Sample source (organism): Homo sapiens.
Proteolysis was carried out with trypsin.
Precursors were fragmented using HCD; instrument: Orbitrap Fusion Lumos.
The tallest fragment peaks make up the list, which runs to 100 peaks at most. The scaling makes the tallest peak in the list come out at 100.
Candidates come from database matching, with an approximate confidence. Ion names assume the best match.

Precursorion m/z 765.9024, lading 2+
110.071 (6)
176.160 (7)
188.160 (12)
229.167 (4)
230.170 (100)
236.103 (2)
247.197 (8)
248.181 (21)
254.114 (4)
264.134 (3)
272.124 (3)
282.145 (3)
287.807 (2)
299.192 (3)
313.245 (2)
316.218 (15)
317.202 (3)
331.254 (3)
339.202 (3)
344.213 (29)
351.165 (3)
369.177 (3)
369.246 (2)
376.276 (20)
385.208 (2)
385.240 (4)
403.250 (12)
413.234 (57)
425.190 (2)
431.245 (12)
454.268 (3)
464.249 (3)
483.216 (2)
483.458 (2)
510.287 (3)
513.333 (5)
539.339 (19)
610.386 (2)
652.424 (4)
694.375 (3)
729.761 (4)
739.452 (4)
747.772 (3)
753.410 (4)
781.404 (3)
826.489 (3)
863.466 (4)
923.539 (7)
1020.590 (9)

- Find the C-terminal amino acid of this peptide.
  K (lysine).

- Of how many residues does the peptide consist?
  It contains 9 residues.

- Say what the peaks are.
  230.170	whole tag
413.234	b2-H3PO4
344.213	b1
376.276	y1
539.339	y2
316.218	a1
1020.590	y7
923.539	y6
254.114	PSS-H2O internal
739.452	y4
652.424	y3
510.287	b3-H3PO4
826.489	y5
781.404	b6-H3PO4
369.177	PPSS internal
272.124	PSS internal
264.134	PPS-H2O internal
282.145	PPS internal
694.375	b5-H3PO4
483.216	a2
385.208	PSSI internal

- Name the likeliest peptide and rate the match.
  #1 [TMT6plex]-NS[Phospho]PPSSIYK[TMT6plex] | confident, 99%